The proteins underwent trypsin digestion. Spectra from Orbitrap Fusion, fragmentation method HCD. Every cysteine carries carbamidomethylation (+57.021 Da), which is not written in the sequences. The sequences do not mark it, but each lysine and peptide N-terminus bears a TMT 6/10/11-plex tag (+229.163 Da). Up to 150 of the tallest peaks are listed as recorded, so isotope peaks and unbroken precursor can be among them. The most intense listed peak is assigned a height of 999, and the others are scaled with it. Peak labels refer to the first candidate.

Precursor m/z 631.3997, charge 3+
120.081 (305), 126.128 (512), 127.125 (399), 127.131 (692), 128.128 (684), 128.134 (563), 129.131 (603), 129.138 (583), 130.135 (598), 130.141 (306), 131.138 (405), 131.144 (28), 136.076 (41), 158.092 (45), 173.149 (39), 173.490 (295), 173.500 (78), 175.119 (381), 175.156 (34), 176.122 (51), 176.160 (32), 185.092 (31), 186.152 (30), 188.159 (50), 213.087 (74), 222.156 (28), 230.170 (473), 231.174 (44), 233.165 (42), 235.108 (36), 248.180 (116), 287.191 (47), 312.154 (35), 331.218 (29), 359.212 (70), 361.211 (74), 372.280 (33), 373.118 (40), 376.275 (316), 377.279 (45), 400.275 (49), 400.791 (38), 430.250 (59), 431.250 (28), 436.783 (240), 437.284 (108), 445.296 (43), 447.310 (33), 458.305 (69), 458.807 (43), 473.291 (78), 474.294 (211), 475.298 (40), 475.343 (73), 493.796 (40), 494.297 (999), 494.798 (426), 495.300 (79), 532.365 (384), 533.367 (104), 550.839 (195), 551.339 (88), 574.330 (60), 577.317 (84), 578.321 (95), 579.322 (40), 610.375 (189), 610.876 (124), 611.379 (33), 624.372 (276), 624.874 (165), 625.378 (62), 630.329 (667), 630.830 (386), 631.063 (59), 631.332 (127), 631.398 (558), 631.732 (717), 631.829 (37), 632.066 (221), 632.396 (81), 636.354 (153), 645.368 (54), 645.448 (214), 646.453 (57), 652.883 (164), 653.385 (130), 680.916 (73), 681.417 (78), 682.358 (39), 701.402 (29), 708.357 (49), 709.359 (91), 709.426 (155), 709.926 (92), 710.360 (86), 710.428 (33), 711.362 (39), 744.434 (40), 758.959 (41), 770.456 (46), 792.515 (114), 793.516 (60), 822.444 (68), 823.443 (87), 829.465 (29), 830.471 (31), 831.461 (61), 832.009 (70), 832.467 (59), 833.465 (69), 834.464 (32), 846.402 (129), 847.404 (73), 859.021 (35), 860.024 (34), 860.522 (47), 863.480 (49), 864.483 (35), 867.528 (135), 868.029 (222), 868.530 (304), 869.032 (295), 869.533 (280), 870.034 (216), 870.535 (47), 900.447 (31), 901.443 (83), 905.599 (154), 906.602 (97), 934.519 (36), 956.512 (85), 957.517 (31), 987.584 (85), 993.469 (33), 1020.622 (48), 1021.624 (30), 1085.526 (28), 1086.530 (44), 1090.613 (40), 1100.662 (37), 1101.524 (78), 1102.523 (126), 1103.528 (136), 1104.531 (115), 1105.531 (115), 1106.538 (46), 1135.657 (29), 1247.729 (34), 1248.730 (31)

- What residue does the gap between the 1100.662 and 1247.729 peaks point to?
  The two peaks differ by 147.067; this matches phenylalanine (F), residue mass 147.068.

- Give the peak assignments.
  376.275 is y1 +K, 475.343 is y2 +V, 532.365 is y3 +G, 645.448 is y4 +L, 792.515 is y5 +F, 905.599 is y6 +L, 1020.622 is y7 +D, 1135.657 is y8 +D, 287.191 is b1 +G, 400.275 is b2 +L, 436.783 is b4^2 +KD, 987.584 is b5 +D, 494.297 is b5^2, 1100.662 is b6 +L, 550.839 is b6^2, 1247.729 is b7 +F, 624.372 is b7^2, 680.916 is b8^2 +L, 709.426 is b9^2 +G, 758.959 is b10^2 +V, 372.280 is a2, 631.398 is precursor^3, 701.402 is internal-LKDD, 120.081 is F immonium, 230.170 is intact tag, 126.128 is reporter ion, 127.125 is reporter ion, 127.131 is reporter ion, 128.128 is reporter ion, 128.134 is reporter ion, 129.131 is reporter ion, 129.138 is reporter ion, 130.135 is reporter ion, 130.141 is reporter ion, 131.138 is reporter ion, 131.144 is reporter ion, 231.174 is intact tag iso1, 377.279 is y1 iso1, 437.284 is b4^2 iso1, 494.798 is b5^2 iso1, 495.300 is b5^2 iso2, 533.367 is y3 iso1, 551.339 is b6^2 iso1, 624.874 is b7^2 iso1, 625.378 is b7^2 iso2, 631.732 is precursor^3 iso1, 632.066 is precursor^3 iso2, 632.396 is precursor^3 iso3, 646.453 is y4 iso1, 681.417 is b8^2 iso1, 709.926 is b9^2 iso1, 710.428 is b9^2 iso2, 793.516 is y5 iso1, 906.602 is y6 iso1, 1021.624 is y7 iso1, 1248.730 is b7 iso1

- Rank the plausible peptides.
  GLKDDLFLGVK, 99%

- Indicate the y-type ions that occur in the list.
  y1, y2, y3, y4, y5, y6, y7 and y8.